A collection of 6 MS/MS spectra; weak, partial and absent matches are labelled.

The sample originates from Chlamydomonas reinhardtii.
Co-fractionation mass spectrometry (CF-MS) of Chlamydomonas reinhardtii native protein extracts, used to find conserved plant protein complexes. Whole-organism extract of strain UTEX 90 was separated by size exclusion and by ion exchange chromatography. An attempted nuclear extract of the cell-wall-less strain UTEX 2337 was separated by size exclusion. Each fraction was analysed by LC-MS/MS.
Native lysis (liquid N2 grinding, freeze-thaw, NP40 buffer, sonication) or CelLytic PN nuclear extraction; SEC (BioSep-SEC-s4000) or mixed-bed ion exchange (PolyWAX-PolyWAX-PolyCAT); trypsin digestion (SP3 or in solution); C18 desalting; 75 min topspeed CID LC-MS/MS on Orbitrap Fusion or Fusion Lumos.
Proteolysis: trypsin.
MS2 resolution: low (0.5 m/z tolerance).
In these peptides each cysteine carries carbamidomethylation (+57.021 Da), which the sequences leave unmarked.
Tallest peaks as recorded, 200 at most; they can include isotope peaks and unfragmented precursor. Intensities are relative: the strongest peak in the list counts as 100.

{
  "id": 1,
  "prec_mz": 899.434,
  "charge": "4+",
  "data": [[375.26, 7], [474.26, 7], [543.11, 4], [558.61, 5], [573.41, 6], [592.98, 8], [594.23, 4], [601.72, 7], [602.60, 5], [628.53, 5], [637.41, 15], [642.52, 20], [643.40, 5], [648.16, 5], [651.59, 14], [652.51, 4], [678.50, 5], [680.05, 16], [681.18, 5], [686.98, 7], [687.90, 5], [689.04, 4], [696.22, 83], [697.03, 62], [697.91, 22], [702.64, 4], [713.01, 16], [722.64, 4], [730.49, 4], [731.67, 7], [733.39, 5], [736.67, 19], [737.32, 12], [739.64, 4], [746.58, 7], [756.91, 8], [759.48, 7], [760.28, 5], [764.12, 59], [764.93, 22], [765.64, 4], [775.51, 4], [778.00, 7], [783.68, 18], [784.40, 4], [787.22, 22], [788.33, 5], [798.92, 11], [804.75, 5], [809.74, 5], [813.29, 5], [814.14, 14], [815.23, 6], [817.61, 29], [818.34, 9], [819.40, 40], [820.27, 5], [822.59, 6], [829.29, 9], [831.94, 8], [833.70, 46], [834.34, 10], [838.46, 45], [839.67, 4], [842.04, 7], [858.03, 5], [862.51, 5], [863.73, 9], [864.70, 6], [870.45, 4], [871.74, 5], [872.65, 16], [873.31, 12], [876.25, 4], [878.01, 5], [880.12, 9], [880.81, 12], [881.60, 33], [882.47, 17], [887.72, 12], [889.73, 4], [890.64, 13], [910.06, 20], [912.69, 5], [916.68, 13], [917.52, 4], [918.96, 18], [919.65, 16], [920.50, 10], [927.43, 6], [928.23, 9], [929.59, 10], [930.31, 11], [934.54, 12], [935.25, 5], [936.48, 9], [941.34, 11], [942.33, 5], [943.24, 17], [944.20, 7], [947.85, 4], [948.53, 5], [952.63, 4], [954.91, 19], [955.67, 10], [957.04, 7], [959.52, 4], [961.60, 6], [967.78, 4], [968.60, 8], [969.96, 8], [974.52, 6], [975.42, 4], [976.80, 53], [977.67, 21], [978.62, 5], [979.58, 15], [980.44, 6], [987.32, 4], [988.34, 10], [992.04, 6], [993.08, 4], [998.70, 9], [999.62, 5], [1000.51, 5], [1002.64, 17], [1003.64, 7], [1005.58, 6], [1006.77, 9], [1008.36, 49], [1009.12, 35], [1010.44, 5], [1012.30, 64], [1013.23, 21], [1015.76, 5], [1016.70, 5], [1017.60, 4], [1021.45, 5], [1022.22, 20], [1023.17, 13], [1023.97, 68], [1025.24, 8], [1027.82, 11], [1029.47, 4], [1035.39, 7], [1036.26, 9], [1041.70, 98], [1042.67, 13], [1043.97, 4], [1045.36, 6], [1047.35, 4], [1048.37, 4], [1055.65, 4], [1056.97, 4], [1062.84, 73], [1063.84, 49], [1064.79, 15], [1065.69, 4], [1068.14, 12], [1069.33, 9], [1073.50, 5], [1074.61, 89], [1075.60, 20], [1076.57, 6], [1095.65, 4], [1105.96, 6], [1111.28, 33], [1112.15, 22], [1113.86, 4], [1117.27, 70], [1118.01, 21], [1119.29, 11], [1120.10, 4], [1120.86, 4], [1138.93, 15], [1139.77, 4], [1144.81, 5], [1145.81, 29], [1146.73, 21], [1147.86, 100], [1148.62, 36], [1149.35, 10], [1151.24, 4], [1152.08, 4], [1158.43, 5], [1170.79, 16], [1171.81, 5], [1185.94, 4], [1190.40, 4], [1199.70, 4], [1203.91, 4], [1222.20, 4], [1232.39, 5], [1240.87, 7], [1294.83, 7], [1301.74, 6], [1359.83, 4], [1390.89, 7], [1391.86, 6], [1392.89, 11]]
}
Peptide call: FVQVVCGGMHSVGLTADGDVYTWGVNDEGALGRK (very high)
Ions assigned: b3 at 375.26; b4 at 474.26; b5 at 573.41; b13^2+ at 680.05; y7 at 730.49; b6 at 733.39; b17^2+ at 880.12; y16^2+ at 890.64; y17^2+ at 918.96; y9 at 959.52; y18^2+ at 976.80; y29^3+ at 1008.36; y19^2+ at 1012.30; y20^2+ at 1062.84; y31^3+ at 1074.61; y32^3+ at 1117.27; y21^2+ at 1119.29; y22^2+ or b22^2+ at 1147.86

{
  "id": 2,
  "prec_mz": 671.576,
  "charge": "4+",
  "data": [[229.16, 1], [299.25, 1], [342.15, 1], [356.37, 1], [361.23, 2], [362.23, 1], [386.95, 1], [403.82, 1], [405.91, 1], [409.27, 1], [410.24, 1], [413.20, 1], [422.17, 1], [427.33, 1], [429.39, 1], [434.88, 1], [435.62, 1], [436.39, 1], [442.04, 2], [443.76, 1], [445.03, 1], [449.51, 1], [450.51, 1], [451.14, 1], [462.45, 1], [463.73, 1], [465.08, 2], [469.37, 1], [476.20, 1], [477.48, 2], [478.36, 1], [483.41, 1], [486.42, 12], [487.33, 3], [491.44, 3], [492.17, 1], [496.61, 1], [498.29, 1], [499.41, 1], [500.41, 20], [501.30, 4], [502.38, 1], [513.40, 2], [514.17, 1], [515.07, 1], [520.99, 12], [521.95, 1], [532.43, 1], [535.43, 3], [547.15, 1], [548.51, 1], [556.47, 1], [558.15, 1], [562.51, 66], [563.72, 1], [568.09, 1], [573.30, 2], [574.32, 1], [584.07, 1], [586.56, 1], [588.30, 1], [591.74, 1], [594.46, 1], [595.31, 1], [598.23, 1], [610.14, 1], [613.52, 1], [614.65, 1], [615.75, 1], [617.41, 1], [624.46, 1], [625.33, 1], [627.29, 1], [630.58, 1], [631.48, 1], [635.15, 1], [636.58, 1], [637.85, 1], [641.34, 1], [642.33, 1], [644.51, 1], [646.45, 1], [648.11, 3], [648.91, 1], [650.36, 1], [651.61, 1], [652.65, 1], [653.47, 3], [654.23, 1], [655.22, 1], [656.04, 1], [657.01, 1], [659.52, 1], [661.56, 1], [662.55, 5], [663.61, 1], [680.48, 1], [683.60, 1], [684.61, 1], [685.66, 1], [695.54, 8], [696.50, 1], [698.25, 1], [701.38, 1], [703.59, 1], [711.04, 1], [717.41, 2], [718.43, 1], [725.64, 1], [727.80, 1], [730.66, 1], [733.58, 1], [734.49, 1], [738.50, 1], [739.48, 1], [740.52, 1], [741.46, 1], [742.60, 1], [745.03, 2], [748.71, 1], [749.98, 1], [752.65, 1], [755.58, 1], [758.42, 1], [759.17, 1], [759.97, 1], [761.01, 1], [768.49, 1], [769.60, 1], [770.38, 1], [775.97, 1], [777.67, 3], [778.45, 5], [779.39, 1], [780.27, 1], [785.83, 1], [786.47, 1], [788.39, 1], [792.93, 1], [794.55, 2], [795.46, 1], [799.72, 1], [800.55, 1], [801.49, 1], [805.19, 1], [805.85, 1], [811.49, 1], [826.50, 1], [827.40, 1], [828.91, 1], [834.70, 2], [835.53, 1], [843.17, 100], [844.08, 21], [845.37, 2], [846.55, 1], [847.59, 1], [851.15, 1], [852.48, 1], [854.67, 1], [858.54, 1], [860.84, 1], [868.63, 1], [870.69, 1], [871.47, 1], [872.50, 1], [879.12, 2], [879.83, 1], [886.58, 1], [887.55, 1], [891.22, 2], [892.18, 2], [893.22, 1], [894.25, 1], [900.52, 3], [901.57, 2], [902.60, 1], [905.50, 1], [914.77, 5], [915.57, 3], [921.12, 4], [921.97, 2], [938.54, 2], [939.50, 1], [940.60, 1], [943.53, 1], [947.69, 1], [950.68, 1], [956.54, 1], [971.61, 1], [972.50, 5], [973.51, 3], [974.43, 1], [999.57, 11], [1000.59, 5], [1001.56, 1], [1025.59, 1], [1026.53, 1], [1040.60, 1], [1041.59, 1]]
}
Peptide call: AKEIMQAAGVPVVPGYHGDDQSEER (very high)
Ions assigned: b10^2+ at 500.41; y15^3+ at 562.51; y12^2+ at 695.54; y15^2+ at 843.17; b9 at 900.52; b9 iso1 at 901.57; y17^2+ at 921.12; b10 at 999.57; b10 iso1 at 1000.59

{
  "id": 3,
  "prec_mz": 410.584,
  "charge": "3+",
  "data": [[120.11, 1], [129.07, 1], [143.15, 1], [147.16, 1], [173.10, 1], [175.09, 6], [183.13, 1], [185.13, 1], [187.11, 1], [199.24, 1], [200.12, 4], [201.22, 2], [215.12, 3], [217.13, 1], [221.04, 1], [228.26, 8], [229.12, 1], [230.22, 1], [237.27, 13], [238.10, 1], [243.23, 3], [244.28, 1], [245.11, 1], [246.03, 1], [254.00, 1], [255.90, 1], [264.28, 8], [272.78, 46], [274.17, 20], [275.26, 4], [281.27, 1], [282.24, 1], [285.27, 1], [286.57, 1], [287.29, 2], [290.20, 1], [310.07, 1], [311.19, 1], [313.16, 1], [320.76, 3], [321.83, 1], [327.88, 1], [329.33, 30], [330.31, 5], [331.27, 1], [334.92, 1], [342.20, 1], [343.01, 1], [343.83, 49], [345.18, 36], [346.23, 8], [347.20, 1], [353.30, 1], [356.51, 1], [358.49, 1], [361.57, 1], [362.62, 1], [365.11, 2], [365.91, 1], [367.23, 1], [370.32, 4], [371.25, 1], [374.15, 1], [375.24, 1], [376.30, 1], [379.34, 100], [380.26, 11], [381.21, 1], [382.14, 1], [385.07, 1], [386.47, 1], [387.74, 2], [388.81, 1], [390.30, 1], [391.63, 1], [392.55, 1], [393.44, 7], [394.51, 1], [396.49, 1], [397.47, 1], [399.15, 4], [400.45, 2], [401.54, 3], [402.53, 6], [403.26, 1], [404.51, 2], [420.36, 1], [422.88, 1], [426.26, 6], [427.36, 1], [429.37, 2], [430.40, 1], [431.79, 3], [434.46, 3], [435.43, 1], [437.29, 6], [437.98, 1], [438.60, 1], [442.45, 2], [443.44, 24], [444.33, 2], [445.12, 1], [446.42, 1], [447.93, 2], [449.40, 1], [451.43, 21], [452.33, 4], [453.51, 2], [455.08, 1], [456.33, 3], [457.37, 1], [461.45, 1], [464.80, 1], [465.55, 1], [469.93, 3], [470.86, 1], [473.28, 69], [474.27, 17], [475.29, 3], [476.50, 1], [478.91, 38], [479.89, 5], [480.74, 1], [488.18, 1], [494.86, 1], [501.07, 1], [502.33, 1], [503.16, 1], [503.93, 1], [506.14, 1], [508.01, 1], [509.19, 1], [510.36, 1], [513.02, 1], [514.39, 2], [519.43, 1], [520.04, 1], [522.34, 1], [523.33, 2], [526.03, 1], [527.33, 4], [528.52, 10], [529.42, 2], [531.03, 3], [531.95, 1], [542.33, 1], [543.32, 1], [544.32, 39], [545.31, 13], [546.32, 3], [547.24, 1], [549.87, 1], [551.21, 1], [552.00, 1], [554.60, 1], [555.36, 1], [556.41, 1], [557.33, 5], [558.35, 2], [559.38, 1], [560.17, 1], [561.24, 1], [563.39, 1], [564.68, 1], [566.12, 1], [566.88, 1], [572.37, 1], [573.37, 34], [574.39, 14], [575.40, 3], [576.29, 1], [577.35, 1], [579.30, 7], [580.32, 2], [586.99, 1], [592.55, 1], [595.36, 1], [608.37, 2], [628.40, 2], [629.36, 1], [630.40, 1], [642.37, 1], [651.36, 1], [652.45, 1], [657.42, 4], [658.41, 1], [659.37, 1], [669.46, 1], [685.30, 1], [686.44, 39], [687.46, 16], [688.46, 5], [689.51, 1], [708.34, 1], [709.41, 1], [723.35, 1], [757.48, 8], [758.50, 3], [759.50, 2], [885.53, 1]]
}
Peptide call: KTVPFLAQAVR (very high)
Ions assigned: y1 at 175.09; y4^2+ at 237.27; y5^2+ at 272.78; y2 at 274.17; y6^2+ at 329.33; b6^2+ at 343.83; y3 at 345.18; b7^2+ at 379.34; b4 at 426.26; b4 iso1 at 427.36; b8^2+ at 443.44; y8^2+ at 451.43; y4 at 473.28; y4 iso1 at 474.27; b9^2+ at 478.91; y5-NH3 at 527.33; b10^2+ at 528.52; y5 at 544.32; y5 iso1 at 545.31; b5 at 573.37; b5 iso1 at 574.39; y6 at 657.42; y6 iso1 at 658.41; b6 at 686.44; b6 iso1 at 687.46; b7 at 757.48; b7 iso1 at 758.50

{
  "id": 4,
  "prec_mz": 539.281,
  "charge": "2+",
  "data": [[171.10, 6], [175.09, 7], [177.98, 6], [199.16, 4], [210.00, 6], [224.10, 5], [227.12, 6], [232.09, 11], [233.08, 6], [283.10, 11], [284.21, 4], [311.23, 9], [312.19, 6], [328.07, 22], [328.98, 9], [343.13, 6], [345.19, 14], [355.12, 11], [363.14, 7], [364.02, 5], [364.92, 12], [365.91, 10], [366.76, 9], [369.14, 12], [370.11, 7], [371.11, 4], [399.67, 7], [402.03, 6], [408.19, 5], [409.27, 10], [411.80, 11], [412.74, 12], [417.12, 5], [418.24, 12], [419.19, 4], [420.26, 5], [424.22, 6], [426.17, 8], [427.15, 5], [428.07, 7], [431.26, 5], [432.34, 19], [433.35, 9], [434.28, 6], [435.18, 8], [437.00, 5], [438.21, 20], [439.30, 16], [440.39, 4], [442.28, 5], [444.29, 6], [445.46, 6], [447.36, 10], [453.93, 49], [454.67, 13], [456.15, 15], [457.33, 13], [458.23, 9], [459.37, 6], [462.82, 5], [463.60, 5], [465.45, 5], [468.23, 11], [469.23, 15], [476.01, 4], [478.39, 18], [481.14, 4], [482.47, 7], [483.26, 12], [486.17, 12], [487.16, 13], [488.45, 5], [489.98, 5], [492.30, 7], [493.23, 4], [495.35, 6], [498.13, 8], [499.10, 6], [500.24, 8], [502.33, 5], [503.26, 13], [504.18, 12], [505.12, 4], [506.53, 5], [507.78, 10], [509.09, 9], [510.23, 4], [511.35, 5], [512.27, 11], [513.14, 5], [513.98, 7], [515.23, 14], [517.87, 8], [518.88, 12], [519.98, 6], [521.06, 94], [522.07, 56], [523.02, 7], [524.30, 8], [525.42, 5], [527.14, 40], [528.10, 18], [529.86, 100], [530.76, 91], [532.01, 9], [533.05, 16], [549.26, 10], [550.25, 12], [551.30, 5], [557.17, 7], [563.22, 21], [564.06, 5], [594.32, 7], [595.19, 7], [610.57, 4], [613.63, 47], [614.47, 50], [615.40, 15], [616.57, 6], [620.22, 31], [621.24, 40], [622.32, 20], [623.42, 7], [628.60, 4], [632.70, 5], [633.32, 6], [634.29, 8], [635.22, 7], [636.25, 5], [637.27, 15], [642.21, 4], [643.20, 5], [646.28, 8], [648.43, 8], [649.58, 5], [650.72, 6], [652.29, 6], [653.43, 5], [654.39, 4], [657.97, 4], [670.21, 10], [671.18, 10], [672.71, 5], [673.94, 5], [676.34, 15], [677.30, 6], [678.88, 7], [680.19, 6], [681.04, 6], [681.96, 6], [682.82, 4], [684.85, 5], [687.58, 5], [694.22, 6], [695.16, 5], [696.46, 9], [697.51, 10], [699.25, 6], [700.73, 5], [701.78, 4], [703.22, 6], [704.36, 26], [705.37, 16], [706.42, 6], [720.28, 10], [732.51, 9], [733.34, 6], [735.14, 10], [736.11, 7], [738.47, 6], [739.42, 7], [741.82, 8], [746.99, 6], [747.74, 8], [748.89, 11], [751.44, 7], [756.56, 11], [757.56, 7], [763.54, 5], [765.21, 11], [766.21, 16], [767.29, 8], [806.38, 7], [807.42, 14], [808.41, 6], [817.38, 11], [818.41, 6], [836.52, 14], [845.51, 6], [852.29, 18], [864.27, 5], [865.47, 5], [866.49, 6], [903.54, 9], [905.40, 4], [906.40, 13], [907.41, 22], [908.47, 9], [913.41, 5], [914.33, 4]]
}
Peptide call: VAACLMSGIR (very high)
Ions assigned: b2 at 171.10; y1 at 175.09; b3-H2O at 224.10; y3 at 345.19; y4 at 432.34; b5 at 515.23; precursor-H2O^2+ at 529.86; y5 at 563.22; y5 iso1 at 564.06; b6 at 646.28; y6 at 676.34; y6 iso1 at 677.30; y7 at 836.52; b9 at 903.54; y8 at 907.41; y8 iso1 at 908.47

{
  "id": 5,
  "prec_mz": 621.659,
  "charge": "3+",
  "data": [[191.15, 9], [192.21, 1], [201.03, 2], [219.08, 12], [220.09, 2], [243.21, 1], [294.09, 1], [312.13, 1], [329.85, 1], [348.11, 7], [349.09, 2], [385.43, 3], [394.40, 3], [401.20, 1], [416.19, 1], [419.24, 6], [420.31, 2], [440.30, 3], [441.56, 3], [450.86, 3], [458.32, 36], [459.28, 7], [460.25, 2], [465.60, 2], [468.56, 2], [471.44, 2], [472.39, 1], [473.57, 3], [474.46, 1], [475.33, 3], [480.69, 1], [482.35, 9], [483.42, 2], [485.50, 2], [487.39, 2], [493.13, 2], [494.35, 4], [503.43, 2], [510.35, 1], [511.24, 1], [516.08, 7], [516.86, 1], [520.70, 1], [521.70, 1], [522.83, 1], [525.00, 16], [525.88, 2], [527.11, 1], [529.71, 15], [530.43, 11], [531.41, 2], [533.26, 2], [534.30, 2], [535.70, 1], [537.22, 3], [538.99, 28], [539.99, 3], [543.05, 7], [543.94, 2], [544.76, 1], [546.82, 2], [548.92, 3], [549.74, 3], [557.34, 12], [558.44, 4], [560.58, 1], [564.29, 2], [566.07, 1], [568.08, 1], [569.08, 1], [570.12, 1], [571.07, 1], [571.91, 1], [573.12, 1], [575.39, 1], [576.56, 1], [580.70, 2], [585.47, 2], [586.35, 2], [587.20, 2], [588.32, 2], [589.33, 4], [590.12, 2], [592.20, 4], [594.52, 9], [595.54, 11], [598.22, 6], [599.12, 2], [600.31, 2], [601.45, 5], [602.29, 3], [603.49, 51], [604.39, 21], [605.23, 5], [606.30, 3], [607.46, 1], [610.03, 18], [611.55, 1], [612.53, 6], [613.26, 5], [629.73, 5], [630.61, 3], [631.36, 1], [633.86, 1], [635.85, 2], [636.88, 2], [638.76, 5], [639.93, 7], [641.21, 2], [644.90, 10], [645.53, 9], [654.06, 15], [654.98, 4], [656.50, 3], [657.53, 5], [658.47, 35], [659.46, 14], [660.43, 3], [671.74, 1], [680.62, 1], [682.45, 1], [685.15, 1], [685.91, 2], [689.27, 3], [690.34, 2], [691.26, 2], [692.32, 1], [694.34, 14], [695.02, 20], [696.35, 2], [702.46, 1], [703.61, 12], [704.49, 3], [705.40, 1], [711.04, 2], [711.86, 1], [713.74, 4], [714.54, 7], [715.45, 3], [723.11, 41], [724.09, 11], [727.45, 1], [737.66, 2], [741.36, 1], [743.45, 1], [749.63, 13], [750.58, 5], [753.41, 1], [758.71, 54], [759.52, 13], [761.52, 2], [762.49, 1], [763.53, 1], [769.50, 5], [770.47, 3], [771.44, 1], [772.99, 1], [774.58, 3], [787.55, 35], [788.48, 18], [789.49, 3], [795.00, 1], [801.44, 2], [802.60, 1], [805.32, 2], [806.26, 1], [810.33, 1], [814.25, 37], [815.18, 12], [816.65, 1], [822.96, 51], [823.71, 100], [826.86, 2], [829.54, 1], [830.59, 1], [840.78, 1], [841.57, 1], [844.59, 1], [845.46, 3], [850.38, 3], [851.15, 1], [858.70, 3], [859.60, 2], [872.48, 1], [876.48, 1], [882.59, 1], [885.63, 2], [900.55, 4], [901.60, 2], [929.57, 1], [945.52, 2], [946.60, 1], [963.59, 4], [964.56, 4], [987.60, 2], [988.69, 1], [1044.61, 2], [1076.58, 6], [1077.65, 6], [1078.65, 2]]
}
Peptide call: AFEAWRDSLETVPTIK (very high)
Ions assigned: a2 at 191.15; b2 at 219.08; b3 at 348.11; b4 at 419.24; b4 iso1 at 420.31; y4-H2O at 440.30; y8^2+ at 450.86; y4 at 458.32; y4 iso1 at 459.28; b8^2+ at 482.35; y9^2+ at 494.35; b9-H2O^2+ at 529.71; b9^2+ at 538.99; y5 at 557.34; y5 iso1 at 558.44; b10-H2O^2+ at 594.52; b10^2+ at 603.49; b11-H2O^2+ at 644.90; b11^2+ at 654.06; y6 at 658.47; y6 iso1 at 659.46; b12-H2O^2+ at 694.34; b12^2+ at 703.61; y12^2+ at 723.11; y13-H2O^2+ at 749.63; y13^2+ at 758.71; y7-H2O at 769.50; y7 at 787.55; y7 iso1 at 788.48; y14^2+ at 822.96; y8 at 900.55; y8 iso1 at 901.60; y9 at 987.60; y9 iso1 at 988.69; b9 at 1076.58

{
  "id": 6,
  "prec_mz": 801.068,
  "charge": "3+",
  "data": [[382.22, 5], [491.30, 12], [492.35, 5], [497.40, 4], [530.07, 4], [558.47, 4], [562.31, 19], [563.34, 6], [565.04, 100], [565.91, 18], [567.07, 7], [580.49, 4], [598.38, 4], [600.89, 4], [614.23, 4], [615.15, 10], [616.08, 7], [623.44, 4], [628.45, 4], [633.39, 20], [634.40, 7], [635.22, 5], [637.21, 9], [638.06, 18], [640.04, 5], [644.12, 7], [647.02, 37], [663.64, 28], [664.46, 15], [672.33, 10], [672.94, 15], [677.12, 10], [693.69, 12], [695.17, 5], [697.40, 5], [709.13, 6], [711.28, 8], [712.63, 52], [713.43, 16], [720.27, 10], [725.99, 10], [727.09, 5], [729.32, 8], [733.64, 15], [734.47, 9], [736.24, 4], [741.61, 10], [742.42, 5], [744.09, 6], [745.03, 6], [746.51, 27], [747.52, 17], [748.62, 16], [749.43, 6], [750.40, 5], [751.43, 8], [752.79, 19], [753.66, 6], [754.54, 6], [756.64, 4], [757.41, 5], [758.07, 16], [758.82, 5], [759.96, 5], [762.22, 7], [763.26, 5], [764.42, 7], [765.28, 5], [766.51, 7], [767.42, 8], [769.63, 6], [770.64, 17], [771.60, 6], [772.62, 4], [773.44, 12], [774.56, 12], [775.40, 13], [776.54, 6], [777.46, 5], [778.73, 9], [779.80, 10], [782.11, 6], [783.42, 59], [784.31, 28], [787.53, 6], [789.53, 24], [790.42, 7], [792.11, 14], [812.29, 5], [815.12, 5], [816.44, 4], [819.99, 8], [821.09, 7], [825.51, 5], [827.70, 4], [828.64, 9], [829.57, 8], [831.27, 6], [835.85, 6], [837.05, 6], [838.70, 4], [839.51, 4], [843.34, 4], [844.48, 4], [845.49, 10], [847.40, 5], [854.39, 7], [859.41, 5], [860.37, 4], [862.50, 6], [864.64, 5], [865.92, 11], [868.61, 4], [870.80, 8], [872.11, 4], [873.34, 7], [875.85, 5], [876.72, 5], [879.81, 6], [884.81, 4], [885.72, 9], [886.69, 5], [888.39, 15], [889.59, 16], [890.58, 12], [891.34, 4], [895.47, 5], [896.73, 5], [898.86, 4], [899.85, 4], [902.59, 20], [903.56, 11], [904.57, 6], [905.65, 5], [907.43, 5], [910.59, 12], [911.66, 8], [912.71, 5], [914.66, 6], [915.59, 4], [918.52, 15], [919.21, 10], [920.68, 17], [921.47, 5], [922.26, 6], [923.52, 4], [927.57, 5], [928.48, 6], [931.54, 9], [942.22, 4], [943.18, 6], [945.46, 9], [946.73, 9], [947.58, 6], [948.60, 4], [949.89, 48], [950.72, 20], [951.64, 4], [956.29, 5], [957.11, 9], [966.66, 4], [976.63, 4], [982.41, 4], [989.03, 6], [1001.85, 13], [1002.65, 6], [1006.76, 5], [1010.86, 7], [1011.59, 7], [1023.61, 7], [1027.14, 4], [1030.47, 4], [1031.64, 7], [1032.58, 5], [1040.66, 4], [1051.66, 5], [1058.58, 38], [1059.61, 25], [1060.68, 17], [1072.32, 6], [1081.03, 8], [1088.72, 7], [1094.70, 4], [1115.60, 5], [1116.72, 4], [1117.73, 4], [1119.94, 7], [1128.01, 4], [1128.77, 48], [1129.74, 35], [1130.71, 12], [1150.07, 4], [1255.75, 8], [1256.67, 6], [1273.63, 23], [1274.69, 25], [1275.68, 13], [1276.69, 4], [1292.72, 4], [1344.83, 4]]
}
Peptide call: AGGPVDM(+15.99)MLGIGGTPEGVIAACALK (moderate); else AGGPVDMM(+15.99)LGIGGTPEGVIAACALK (very low)
Positional isomers that this scan does not fully resolve.
Ions assigned, assuming the first: b5 at 382.22; y4 at 491.30; y4 iso1 at 492.35; b6 at 497.40; y5 at 562.31; y5 iso1 at 563.34; y11^2+ at 565.04; y6 at 633.39; y6 iso1 at 634.40; y14^2+ at 672.33; b16-H2O^2+ at 741.61; y7 at 746.51; y7 iso1 at 747.52; b8 at 775.40; b8 iso1 at 776.54; b18^2+ at 828.64; y8 at 845.49; b9 at 888.39; y9 at 902.59; y9 iso1 at 903.56; b20^2+ at 920.68; b10 at 945.46; y10 at 1031.64; y10 iso1 at 1032.58; b11 at 1058.58; b11 iso1 at 1059.61; b12 at 1115.60; y11 at 1128.77; y11 iso1 at 1129.74; b14 at 1273.63